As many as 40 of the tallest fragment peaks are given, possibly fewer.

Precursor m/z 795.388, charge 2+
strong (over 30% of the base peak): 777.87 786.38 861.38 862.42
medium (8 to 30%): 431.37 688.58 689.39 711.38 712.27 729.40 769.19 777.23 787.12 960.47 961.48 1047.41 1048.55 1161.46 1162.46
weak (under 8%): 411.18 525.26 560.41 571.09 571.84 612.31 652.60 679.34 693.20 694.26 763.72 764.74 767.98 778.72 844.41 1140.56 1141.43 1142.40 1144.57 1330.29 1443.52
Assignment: VDTINSVGDEEGNIK [0.99]
Modifications: none | Elemental formula: C65H108N18O28 | Monoisotopic mass: 1588.7580 Da | Explained intensity: 62% | Bond coverage: 8 of 14 | Neutral mass: 1588.761 Da | Order not fixed by the main ion series: V1-D2, T3-I4, G8-D9, E11-I14
Marked peaks: {"b_4-H2O": 411.18, "y_4 or y_8^2+": 431.37, "b_5-H2O": 525.26, "y_5": 560.41, "b_6-H2O": 612.31, "y_13-H2O^2+": 679.34, "y_13^2+": 688.58, "y_6": 689.39, "b_7-H2O": 711.38, "b_7": 729.40, "y_8-NH3": 844.41, "y_8": 861.38, "y_8 M+1": 862.42, "y_9": 960.47, "y_9 M+1": 961.48, "y_10": 1047.41, "y_10 M+1": 1048.55, "y_11-NH3": 1144.57, "y_11": 1161.46, "y_11 M+1": 1162.46, "b_14": 1443.52}

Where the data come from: Organisms in this study: Bathymodiolus thermophilus and Bathymodiolus azoricus. Conditions of this sample: material: gill tissue. Protease: trypsin. Fragment masses are of low resolution, good to about 0.5 m/z.